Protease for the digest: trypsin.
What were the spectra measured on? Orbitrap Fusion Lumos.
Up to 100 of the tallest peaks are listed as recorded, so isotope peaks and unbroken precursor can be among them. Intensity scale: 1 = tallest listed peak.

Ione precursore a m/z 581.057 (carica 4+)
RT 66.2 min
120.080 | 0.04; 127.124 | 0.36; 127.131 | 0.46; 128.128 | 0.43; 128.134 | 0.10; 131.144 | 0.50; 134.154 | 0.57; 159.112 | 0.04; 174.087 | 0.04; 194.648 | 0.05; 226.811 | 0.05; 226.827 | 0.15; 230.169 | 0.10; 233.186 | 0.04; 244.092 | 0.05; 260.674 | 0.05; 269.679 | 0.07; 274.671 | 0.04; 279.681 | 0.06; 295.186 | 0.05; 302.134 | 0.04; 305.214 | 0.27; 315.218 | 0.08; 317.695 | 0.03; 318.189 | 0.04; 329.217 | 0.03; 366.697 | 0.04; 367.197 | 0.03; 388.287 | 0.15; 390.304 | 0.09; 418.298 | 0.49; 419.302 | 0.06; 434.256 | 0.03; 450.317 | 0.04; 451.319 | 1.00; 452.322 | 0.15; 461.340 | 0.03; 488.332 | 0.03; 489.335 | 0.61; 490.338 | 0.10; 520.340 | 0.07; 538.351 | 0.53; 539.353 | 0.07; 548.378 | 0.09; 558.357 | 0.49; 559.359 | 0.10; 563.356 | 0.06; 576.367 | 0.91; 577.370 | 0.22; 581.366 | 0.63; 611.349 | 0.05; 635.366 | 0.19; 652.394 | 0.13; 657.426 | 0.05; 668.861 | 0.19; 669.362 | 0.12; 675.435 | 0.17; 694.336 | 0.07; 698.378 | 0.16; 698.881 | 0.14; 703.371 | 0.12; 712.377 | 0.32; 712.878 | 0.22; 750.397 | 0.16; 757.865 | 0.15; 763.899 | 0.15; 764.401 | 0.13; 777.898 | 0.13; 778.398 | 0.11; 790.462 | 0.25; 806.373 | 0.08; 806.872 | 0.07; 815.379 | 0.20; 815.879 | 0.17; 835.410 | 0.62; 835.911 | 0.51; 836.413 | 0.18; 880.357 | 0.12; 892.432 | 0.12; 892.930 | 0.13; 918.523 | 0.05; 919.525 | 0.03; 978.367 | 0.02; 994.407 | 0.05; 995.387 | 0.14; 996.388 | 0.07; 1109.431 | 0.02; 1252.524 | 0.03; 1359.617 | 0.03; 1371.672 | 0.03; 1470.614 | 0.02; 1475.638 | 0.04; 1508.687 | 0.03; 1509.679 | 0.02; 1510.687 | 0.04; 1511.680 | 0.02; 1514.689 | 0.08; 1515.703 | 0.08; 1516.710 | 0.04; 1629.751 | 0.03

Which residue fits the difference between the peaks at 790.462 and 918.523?
Measured gap 128.061 versus residue mass 128.059: a match to glutamine (Q).

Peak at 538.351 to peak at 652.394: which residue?
A gap of 114.043 fits asparagine (N), residue mass 114.043.

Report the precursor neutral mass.
Mass (neutral) 2320.199 Da, computed as (m/z − 1.00728) × 4.

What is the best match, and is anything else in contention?
#1 [TMTpro]-LASVDQFRDSMDNSK[TMTpro], confident, 98%

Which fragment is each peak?
y1 = 451.319; y2 = 538.351; y2(2+) = 269.679; y3 = 652.394; b1 = 418.298; b2 = 489.335; b3 = 576.367; b4 = 675.435; b5 = 790.462; b6 = 918.523; b8(2+) = 611.349; b9(2+) = 668.861; b10(2+) = 712.377; b11(2+) = 777.898; b12(2+) = 835.410; b13(2+) = 892.432; y2-H2O = 520.340; y2-H2O(2+) = 260.674; y3-NH3 = 635.366; y3-H2O(2+) = 317.695; y3-NH3(2+) = 318.189; y4-NH3 = 750.397; y10-NH3(2+) = 757.865; y11-NH3 = 1629.751; y11-NH3(2+) = 815.379; b3-H2O = 558.357; b4-H2O = 657.426; b10-H2O(2+) = 703.371; a1 = 390.304; a2 = 461.340; a3 = 548.378; internal DQ = 244.092; internal SVD = 302.134; imm(F) = 120.080; tag ion = 305.214; reporter = 127.124; reporter = 127.131; reporter = 128.128; reporter = 128.134; reporter = 131.144; reporter = 134.154; b1 13C = 419.302; y1 13C = 452.322; b2 13C = 490.338; y2 13C = 539.353; b3-H2O 13C = 559.359; b3 13C = 577.370; b9(2+) 13C = 669.362; b10(2+) 13C = 712.878; b11(2+) 13C = 778.398; y11-NH3(2+) 13C = 815.879; b12(2+) 13C = 835.911; b12(2+) 13C2 = 836.413; b13(2+) 13C = 892.930; b6 13C = 919.525

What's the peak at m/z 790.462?
The identity of the m/z 790.462 peak is b5: the first 5 residues (LASVD), charge 1+.